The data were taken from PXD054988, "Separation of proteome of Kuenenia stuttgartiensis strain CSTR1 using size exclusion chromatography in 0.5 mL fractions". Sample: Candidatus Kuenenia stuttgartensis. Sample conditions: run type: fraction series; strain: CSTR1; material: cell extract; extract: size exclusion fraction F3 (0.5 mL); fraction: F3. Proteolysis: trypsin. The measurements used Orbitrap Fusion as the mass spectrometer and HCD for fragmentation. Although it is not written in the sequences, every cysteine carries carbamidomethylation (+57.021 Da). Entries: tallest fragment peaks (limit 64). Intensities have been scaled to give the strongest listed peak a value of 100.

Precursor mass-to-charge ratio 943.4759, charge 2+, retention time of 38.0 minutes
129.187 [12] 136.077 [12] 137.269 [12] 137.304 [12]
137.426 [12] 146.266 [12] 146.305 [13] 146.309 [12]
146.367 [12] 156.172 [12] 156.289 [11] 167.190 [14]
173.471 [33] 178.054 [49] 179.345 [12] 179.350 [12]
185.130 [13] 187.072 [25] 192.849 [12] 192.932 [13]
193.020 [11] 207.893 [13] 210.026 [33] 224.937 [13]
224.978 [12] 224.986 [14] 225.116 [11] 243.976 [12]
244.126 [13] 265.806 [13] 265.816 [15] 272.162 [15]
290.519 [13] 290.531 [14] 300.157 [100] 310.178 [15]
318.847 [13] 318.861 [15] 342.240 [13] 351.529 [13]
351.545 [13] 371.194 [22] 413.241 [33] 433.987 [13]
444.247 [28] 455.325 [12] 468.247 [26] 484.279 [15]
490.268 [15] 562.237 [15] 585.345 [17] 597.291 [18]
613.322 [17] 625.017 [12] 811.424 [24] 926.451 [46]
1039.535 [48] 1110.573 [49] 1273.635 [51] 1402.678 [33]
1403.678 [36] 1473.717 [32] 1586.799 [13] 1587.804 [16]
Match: DAILAEYALDTLESAYK
Confidence: 0.99
Other candidates: none
Modifications: none
Theoretical neutral mass: 1884.9357 Da
Share of listed intensity explained: 49%
Backbone bonds with an ion: 12 of 16
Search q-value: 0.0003
Precursor neutral mass: 1884.937 Da
Marked peaks:
310.178 → y2
468.247 → y4
597.291 → y5
811.424 → y7
926.451 → y8
1039.535 → y9
1110.573 → y10
1273.635 → y11
1402.678 → y12
1473.717 → y13
1586.799 → y14
187.072 → b2
300.157 → b3
413.241 → b4
484.279 → b5
613.322 → b6
272.162 → a3
185.130 → int(AI)
136.077 → immonium Y
1403.678 → y12 M+1
1587.804 → y14 M+1